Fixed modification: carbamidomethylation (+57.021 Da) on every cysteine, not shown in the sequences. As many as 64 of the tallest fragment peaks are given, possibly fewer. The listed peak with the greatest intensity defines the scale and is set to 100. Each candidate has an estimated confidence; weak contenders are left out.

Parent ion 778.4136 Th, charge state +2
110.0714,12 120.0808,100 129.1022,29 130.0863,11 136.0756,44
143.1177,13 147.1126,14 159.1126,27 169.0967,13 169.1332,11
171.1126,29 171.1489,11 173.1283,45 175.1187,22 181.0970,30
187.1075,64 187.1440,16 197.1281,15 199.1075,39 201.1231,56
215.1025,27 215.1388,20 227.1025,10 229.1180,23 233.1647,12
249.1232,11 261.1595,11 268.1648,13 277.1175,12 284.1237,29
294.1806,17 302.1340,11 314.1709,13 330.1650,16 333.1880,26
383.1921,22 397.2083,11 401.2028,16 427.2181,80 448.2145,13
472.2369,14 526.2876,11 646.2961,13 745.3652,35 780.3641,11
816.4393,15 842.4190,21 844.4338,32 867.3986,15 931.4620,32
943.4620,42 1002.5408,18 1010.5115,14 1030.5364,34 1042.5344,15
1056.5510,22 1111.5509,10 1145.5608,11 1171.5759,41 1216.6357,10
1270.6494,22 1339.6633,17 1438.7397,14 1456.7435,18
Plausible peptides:
* VPTLDVSVVD[Dehydrated]LTCR, probability 0.60
* VPTLDVSVVDLT[Dehydrated]CR, probability 0.30
Organism: Acetivibrio thermocellus
Observed mass: 1554.813 Da
Fragment ions for the first candidate:
- 175.12: y1
- 646.30: y5
- 745.37: y6
- 844.43: y7
- 931.46: y8
- 1030.54: y9
- 1145.56: y10
- 1456.74: y13
- 197.13: b2
- 526.29: b5
- 1438.74: y13-H2O
- 169.13: a2

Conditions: Sample conditions: organism: SEM1b microbial consortium (Ruminiclostridium thermocellum, Coprothermobacter proteolyticus, Methanothermobacter thermautotrophicus and others); material: cells from culture; medium: spruce cellulose medium; time: 13 h. The protease used was trypsin. Acquisition: HCD on Q Exactive.